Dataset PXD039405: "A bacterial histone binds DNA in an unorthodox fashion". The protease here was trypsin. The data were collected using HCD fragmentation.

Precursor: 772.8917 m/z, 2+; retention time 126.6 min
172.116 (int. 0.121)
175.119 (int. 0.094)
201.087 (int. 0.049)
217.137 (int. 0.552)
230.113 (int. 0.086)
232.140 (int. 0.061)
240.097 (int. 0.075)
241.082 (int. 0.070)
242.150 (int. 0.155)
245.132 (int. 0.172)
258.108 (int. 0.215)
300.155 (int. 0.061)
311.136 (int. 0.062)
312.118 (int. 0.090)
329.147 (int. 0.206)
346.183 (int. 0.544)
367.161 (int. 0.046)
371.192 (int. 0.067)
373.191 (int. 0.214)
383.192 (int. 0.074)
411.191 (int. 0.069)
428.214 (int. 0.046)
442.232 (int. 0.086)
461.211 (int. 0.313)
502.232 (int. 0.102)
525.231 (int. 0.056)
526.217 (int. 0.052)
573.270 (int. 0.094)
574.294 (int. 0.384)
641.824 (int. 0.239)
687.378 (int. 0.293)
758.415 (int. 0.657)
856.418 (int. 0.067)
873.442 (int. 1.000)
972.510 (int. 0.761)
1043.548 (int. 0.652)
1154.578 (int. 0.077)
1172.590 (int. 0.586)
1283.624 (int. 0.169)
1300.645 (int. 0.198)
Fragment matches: 175.12 = y1; 201.09 = internal-EA; 217.14 = a2; 230.11 = internal-QE-CO; 232.14 = y2; 240.10 = internal-QE-H2O; 242.15 = internal-LQ; 245.13 = b2; 258.11 = internal-QE; 300.16 = internal-EAV; 311.14 = internal-QEA-H2O; 329.15 = internal-QEA; 346.18 = y3; 371.19 = internal-LQE; 373.19 = b3; 428.21 = internal-QEAV; 442.23 = internal-LQEA; 461.21 = y4; 502.23 = b4; 573.27 = b5; 574.29 = y5; 641.82 = y12-H2O^2+; 687.38 = y6; 758.42 = y7; 856.42 = y8-NH3; 873.44 = y8; 972.51 = y9; 1043.55 = y10; 1154.58 = y11-H2O; 1172.59 = y11; 1283.62 = y12-NH3; 1300.65 = y12
Interpretation: MLQEAVDALLDNGR, confident
PTMs: none | Calculated monoisotopic mass: 1543.7664 Da | Intensity explained: 94% | Bond coverage: 12 of 13 | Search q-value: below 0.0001 | Measured neutral mass: 1543.769 Da